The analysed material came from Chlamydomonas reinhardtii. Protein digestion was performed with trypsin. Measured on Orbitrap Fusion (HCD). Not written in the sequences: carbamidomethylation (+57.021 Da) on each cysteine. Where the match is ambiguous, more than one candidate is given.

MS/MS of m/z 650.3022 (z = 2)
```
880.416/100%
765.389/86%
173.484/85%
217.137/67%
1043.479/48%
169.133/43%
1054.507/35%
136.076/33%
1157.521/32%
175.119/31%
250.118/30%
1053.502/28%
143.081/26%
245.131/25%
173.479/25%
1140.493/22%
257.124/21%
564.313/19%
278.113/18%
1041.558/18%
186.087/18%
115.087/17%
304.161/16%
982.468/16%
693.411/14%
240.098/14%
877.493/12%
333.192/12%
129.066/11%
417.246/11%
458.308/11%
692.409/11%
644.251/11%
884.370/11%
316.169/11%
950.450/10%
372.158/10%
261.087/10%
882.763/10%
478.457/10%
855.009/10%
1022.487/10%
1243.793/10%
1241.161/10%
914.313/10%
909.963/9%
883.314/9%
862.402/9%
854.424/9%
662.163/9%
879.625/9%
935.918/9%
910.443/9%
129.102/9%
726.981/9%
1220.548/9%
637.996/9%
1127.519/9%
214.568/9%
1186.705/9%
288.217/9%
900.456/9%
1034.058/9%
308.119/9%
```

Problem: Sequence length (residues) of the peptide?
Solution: Residues: 11.

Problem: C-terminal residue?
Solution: It is arginine (R).

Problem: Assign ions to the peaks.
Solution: 115.087 = a2; 136.076 = imm(Y); 143.081 = b2; 175.119 = y1; 240.098 = b3-NH3; 257.124 = b3; 304.161 = y2; 417.246 = y3; 564.313 = y4; 765.389 = y6; 862.402 = y7-H2O; 880.416 = y7; 1043.479 = y8; 1140.493 = y9-NH3; 1157.521 = y9

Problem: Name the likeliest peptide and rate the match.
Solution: AANYDSNFLER
Posterior probability: 99%

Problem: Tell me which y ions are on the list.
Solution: y1, y2, y3, y4, y6, y7, y8 and y9.

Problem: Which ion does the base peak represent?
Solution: m/z 880.416 is labelled y7, which refers to the last 7 residues (DSNFLER), charge 1+.